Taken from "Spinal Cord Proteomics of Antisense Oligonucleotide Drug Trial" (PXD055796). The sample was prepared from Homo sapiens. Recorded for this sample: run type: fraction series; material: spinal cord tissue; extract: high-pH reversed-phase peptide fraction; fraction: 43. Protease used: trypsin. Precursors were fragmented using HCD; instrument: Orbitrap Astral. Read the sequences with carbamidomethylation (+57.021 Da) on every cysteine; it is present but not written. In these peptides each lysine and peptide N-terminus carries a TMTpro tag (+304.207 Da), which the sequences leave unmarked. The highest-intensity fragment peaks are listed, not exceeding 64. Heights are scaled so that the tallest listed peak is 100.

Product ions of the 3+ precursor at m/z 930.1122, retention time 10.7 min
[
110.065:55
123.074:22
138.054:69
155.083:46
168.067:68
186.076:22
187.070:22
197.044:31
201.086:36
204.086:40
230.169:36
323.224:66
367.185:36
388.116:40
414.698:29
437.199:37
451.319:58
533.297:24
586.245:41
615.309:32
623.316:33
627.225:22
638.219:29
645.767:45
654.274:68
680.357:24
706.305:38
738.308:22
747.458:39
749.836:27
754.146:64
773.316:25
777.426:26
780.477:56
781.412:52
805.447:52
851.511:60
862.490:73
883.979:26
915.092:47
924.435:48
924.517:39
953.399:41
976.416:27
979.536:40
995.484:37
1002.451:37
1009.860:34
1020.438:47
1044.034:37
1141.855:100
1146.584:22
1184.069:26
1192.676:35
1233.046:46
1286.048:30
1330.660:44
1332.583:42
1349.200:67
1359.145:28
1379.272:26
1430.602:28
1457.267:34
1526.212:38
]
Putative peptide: YM[+15.9949]EEM[+15.9949]ADTADAIEMATLDK (fairly high)
Calculated monoisotopic mass: 2787.3150 Da
Mass error: -0.1 ppm
Explained intensity: 13%
Bonds covered: 5 of 18
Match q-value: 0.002
Protein's organism: Homo sapiens
Observed mass: 2787.315 Da
Fragment ions:
851.51  y5
451.32  y1
780.48  y4
924.44  precursor-NH3^3+
1020.44  b5
615.31  b2
680.36  b3-CH4SO